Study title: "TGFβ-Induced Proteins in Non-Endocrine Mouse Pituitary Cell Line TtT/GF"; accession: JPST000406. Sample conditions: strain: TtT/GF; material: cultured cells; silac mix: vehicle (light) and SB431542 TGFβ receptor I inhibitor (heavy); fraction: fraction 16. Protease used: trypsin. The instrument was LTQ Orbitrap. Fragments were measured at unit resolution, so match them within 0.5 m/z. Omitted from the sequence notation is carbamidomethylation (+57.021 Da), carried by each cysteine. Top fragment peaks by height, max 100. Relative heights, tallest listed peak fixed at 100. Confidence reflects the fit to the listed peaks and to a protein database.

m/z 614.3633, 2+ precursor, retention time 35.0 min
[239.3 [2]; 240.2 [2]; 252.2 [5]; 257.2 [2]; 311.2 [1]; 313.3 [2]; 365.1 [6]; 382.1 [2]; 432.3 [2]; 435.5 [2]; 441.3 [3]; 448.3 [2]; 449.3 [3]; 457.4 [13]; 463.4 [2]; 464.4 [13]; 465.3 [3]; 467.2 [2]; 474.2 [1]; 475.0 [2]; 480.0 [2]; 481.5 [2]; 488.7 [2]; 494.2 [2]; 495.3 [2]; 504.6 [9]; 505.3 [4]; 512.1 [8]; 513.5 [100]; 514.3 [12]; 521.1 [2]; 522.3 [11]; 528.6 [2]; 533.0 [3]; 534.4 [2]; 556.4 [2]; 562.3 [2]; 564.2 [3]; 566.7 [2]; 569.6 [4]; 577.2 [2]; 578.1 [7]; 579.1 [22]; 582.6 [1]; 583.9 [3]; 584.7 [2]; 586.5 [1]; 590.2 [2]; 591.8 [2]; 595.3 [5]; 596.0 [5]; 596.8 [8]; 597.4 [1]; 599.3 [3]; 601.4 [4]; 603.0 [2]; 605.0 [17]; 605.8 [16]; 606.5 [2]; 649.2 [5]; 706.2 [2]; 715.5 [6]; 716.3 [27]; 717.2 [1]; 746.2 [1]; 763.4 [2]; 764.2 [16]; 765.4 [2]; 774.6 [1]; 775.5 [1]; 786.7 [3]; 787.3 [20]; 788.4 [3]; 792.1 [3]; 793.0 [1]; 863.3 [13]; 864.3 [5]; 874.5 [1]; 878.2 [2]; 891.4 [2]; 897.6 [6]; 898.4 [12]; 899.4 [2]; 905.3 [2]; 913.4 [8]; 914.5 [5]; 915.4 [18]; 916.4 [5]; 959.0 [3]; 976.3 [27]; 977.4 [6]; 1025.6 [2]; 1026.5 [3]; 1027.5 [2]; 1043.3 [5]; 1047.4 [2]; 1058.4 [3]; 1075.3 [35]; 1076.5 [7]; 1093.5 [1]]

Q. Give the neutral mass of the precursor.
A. The expression (m/z − 1.00728) × 2 evaluates to 1226.712 Da.

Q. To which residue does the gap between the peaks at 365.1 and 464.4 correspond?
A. The match is valine (V): gap 99.3, residue mass 99.1.

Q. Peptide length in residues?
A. The peptide has 11 residues.

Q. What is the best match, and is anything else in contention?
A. ALQQAHDVLVK(+6)
P(correct): 99%
Runners-up: none close

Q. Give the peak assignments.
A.
ion	m/z
y3	365.1
y4	464.4
y4 13C	465.3
b5-H2O	494.2
b5	512.1
y9-H2O^2	513.5
y9^2	522.3
y10^2 or y5	579.1
precursor-H2O^2	605.0
b6	649.2
y6	716.3
y6 13C	717.2
b7	764.2
b7 13C	765.4
y7	787.3
y7 13C	788.4
b8	863.3
b8 13C	864.3
y8-NH3	898.4
y8-NH3 13C	899.4
y8	915.4
y8 13C	916.4
b9	976.3
b9 13C	977.4
y9-NH3	1026.5
y9-NH3 13C	1027.5
a10	1047.4
b10-NH3	1058.4
b10	1075.3
b10 13C	1076.5

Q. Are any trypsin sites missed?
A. No missed sites.

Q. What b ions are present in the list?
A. b5, b6, b7, b8, b9 and b10.

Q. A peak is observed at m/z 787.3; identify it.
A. The ion y7 gives the peak at m/z 787.3; it corresponds to the last 7 residues (AHDVLVK), charge 1+.